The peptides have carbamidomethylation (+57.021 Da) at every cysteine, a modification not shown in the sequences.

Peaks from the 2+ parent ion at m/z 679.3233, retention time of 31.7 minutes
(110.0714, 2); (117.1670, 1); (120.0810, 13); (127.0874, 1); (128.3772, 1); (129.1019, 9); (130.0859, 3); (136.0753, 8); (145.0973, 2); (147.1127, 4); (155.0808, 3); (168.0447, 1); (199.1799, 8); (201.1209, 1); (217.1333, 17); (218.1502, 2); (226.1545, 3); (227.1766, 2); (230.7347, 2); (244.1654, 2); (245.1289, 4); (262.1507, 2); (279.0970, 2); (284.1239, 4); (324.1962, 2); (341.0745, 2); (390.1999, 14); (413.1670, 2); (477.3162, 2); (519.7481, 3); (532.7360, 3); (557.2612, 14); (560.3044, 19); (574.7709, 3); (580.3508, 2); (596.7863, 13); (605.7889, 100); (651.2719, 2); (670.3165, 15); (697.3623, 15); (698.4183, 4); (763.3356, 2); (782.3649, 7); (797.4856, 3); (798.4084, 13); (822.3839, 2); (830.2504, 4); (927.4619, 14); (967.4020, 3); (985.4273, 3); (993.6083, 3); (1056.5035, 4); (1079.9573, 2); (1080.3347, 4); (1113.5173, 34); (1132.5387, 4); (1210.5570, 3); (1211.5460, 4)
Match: FPGEETHGLGGEK - firm
Modifications: none; Formula: C59H88N16O21; Precursor mass error: +0.8 ppm; Share of listed intensity explained: 79%; Source protein: Testis-specific Y-encoded-like protein 6 (TSPYL6, Q8N831); Residues: 115-127; Observed mass: 1356.632 Da
Assigned peaks:
ion	m/z
y(1) +K	147.1127
y(4) +GGE	390.1999
y(6) +GL	560.3044
y(7) +H	697.3623
y(8) +T	798.4084
y(9) +E	927.4619
y(10) +E	1056.5035
y(11) +G	1113.5173
y(11)++	557.2612
y(12) +P	1210.5570
y(12)++	605.7889
b(2) +FP	245.1289
b(12)	1211.5460
y(1)-H2O	129.1019
y(1)-NH3	130.0859
y(10)-H2O++	519.7481
y(12)-H2O++	596.7863
b(11)-H2O++	532.7360
a(2)	217.1333
p-H2O++	670.3165
internal PG-CO	127.0874
internal PG	155.0808
internal PGE	284.1239
internal PGEE	413.1670
internal PGEETH	651.2719
imm H	110.0714
imm F	120.0810

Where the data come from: Source species: Homo sapiens. Fragmentation mode: HCD.